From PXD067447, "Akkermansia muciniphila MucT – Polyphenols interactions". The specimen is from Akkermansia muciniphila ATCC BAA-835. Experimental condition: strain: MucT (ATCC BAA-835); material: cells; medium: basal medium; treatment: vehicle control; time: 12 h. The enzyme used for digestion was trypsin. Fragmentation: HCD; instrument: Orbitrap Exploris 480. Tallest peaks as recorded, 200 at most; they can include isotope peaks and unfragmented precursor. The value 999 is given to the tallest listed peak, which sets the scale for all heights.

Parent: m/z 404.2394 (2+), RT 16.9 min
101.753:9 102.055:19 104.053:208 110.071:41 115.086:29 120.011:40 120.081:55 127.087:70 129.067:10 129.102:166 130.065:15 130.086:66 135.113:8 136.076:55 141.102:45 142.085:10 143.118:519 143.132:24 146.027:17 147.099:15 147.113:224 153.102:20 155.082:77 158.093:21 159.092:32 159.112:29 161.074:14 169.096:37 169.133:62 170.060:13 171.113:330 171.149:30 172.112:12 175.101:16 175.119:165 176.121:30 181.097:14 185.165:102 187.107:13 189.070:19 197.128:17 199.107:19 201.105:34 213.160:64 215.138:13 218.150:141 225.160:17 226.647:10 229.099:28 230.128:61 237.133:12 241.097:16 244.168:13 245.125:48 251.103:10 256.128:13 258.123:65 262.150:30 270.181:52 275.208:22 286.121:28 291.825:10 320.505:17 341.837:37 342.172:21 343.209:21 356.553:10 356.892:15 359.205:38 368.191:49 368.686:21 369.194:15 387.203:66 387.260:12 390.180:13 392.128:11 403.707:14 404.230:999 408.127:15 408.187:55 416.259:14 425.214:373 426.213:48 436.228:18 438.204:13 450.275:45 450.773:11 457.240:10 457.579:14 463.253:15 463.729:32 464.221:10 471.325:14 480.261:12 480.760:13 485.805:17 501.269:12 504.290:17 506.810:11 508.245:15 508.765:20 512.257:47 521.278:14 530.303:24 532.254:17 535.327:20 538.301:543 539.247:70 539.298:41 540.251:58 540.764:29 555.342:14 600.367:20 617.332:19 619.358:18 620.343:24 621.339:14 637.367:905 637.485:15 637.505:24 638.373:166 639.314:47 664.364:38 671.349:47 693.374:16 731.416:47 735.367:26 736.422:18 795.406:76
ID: AVVLYSR (confident, 99%)
Chemical formula: C37H62N10O10 | Monoisotopic mass: 806.4650 Da | Precursor error: -1.0 ppm | Share of listed intensity explained: 45% | Backbone bonds with an ion: 5 of 6 | Residues whose order the peaks leave open: A1-V2
Fragment ions: 136.076 -> immonium Y, 143.118 -> a(2), 153.102 -> b(2)-H2O, 158.093 -> y(1)-NH3, 171.113 -> b(2), 175.119 -> y(1), 176.121 -> y(1) 13C, 185.165 -> VL-CO internal, 213.160 -> VL internal, 245.125 -> y(2)-NH3, 251.103 -> YS internal, 262.150 -> y(2), 270.181 -> b(3), 408.187 -> y(3)-NH3, 425.214 -> y(3), 463.253 -> VLYS internal, 521.278 -> y(4)-NH3, 538.301 -> y(4), 619.358 -> y(5)-H2O, 620.343 -> y(5)-NH3, 637.367 -> y(5), 638.373 -> y(5) 13C